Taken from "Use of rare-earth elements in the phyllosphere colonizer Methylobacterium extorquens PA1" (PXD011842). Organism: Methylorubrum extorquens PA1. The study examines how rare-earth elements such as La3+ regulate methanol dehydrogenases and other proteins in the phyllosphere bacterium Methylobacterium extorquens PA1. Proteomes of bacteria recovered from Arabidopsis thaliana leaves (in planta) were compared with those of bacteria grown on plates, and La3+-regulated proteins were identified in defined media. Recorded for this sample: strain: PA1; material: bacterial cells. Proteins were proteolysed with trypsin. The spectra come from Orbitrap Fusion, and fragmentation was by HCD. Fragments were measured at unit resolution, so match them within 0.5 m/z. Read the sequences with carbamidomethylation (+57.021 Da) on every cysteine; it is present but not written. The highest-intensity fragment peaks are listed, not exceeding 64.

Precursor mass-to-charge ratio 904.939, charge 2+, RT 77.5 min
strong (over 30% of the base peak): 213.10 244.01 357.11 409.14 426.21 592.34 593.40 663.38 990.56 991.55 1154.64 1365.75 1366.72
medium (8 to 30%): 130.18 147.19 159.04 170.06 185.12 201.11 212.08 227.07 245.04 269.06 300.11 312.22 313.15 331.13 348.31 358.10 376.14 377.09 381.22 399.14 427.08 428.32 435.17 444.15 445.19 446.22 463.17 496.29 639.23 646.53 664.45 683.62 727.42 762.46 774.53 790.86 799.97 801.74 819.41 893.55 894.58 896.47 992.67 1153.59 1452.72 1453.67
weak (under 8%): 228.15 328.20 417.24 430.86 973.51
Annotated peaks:
y1 +K 147.19
y3 +YA 381.22
y5 +PN 592.34
y6 +A 663.38
y7 +V 762.46
y8 +M 893.55
y9 +P 990.56
y10 +Y 1153.59
y12 +PD 1365.75
y12^2+ 683.62
y13 +S 1452.72
b2 +WG 244.01
b3 +L 357.11
b4 +S 444.15
b7 +PDY 819.41
y1-17 130.18
y2-17 201.11
y9-17 973.51
y14-18^2+ 774.53
b2-17 227.07
b4-18 426.21
b3 M+1 358.10
y5 M+1 593.40
y6 M+1 664.45
Suggested sequence: WGLSPDYPMVAPNYAK (99%)
Modified residues: none
Chemical formula: C85H121N19O23S
Calculated mass: 1807.8603 Da
Share of listed intensity explained: 50%
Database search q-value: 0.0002
Observed mass: 1807.863 Da